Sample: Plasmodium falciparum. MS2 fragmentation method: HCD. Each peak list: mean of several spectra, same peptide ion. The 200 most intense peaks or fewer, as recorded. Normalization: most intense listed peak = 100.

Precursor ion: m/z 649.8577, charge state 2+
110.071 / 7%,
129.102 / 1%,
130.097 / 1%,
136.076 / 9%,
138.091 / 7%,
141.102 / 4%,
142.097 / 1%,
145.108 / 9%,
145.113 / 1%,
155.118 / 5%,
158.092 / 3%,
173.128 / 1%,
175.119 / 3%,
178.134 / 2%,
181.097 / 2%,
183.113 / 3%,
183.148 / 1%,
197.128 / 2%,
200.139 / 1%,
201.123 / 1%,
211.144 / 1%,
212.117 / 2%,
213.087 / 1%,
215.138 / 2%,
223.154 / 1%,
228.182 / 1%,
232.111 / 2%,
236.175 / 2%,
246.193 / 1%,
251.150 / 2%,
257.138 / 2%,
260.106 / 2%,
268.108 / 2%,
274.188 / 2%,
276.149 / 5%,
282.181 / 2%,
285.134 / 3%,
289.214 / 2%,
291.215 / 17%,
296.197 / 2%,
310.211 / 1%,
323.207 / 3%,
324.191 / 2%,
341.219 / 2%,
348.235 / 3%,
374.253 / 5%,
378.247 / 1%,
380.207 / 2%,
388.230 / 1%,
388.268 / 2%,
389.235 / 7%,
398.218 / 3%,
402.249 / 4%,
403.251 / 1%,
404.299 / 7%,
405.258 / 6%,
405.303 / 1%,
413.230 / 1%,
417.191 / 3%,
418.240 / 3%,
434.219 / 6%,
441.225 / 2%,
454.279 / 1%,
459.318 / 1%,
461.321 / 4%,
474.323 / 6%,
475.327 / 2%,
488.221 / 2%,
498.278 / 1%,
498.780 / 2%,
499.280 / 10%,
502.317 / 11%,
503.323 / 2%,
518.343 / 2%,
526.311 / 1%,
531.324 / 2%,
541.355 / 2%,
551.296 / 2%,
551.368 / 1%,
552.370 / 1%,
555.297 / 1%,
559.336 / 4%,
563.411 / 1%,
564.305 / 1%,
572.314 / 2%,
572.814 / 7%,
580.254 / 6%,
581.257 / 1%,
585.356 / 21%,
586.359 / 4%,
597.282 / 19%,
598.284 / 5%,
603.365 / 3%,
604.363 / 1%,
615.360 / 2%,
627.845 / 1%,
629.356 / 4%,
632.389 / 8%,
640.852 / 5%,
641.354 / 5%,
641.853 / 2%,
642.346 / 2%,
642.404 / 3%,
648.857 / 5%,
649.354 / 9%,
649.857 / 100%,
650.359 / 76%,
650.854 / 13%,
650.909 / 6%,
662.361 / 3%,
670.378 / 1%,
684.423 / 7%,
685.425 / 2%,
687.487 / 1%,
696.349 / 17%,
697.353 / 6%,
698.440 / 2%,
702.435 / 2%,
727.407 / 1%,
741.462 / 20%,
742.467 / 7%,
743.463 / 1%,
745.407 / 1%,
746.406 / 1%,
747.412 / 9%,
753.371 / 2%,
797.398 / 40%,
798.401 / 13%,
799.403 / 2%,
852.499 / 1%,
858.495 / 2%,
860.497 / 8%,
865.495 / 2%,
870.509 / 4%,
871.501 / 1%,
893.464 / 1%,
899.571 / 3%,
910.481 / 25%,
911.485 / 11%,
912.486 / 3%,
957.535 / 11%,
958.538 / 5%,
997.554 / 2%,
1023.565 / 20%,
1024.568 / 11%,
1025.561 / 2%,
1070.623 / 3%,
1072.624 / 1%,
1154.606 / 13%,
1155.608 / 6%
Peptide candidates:
* [+144.1021]-MLITVYC[+57.0215]VR	almost certain
Molecular formula: C55[13C]3H99N14[15N]O14S2; Calculated monoisotopic mass: 1297.7008 Da; Cleavages seen: 8 of 8
Peak labels:
136.076  immonium Y
145.108  whole tag
158.092  y1-NH3+
173.128  int(TV-CO)
175.119  y1+
183.113  int(TV-H2O)
197.128  int(IT-H2O)
201.123  int(TV)
215.138  int(IT)
232.111  int(C[+57.0215]V-CO)
260.106  int(C[+57.0215]V)
274.188  y2+
276.149  b1+
389.235  b2+
417.191  y3-NH3+
434.219  y3+
474.323  a3+
475.327  a3+ 13C
502.317  b3+
503.323  b3+ 13C
580.254  y4-NH3+
581.257  y4-NH3+ 13C
585.356  b4-H2O+
586.359  b4-H2O+ 13C
597.282  y4+
598.284  y4+ 13C
603.365  b4+
604.363  b4+ 13C
640.852  parent-H2O++
641.354  parent-H2O++ 13C
641.853  parent-H2O++ 13C2
642.346  parent-H2O++ 13C3
649.857  parent++
650.359  parent++ 13C
650.854  parent++ 13C2
684.423  b5-H2O+
685.425  b5-H2O+ 13C
696.349  y5+
697.353  y5+ 13C
702.435  b5+
797.398  y6+
798.401  y6+ 13C
799.403  y6+ 13C2
865.495  b6+
910.481  y7+
911.485  y7+ 13C
912.486  y7+ 13C2
1023.565  y8+
1024.568  y8+ 13C
1025.561  y8+ 13C2